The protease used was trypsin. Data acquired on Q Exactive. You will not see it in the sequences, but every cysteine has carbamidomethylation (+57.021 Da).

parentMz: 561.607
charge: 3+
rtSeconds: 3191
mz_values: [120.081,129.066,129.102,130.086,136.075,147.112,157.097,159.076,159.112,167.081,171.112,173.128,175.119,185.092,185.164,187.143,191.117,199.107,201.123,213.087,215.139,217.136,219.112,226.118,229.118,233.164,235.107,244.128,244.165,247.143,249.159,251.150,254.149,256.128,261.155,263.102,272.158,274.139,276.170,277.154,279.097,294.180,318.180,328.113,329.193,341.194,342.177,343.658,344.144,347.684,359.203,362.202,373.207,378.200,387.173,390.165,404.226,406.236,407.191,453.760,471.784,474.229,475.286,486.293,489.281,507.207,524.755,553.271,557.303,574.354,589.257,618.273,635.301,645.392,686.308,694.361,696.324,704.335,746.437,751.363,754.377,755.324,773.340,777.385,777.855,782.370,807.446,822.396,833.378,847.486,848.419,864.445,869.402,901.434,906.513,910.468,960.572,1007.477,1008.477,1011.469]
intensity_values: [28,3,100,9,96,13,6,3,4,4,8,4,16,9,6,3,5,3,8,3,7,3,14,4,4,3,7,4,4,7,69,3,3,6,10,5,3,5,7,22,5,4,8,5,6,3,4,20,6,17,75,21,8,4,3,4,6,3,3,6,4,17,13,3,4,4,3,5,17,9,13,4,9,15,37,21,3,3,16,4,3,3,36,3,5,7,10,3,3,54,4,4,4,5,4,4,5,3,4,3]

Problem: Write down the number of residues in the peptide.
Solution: It has 14 residues.

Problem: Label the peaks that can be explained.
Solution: 175.119 y1+ +R | 359.203 y3+ +PS | 474.229 y4+ +D | 589.257 y5+ +D | 686.308 y6+ +P | 343.658 y6++ | 773.340 y7+ +S | 387.173 y7++ | 901.434 y8+ +K | 524.755 y9++ +F | 696.324 y12++ +DLD | 777.855 y13++ +Y | 407.191 b3+ +KYD | 635.301 b5+ +LD | 782.370 b6+ +F | 910.468 b7+ +K | 341.194 y3-H2O+ | 342.177 y3-NH3+ | 755.324 y7-H2O+ | 390.165 b3-NH3+ | 618.273 b5-NH3+ | 754.377 a6+ | 328.113 int. PDD | 344.144 int. DLD | 507.207 int. YDLD | 120.081 imm(F) | 136.075 imm(Y)

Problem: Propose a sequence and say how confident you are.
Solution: KYDLDFKSPDDPSR
Estimated probability: 0.99
Probable second peptide in the scan: YLTTAVITNK [z=2] - 147.112 y1+ | 261.155 y2+ | 277.154 b2+ | 362.202 y3+ | 378.200 b3+ | 475.286 y4+ | 574.354 y5+ | 645.392 y6+ | 746.437 y7+ | 847.486 y8+ | 960.572 y9+